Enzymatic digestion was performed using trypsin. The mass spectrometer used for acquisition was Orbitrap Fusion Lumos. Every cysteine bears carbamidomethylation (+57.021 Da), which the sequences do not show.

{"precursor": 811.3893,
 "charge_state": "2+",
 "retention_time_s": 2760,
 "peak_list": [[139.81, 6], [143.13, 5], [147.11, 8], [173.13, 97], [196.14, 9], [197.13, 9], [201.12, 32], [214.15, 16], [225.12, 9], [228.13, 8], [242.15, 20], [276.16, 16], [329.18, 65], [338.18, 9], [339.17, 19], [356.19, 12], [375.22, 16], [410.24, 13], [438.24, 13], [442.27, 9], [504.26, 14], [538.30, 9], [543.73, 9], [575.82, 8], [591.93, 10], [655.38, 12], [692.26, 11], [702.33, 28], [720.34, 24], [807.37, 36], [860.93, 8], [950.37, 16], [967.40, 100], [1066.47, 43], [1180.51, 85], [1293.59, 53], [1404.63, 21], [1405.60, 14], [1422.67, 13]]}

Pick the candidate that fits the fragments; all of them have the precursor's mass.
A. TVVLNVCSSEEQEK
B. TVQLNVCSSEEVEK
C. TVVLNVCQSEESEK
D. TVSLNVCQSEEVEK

B, which is TVQLNVCSSEEVEK. Matched b and y ions: 3 for A, 14 for B, 3 for C and 6 for D.

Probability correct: 99%
Marked peaks:
147.11	y1+
276.16	y2+
375.22	y3+
504.26	y4+
720.34	y6+
807.37	y7+
967.40	y8+
1066.47	y9+
1180.51	y10+
1293.59	y11+
201.12	b2+
329.18	b3+
442.27	b4+
655.38	b6+
702.33	y6-H2O+
950.37	y8-NH3+
1404.63	y12-NH3+
538.30	b5-H2O+
173.13	a2+
214.15	internal QL-CO
228.13	internal VQ
242.15	internal QL
356.19	internal QLN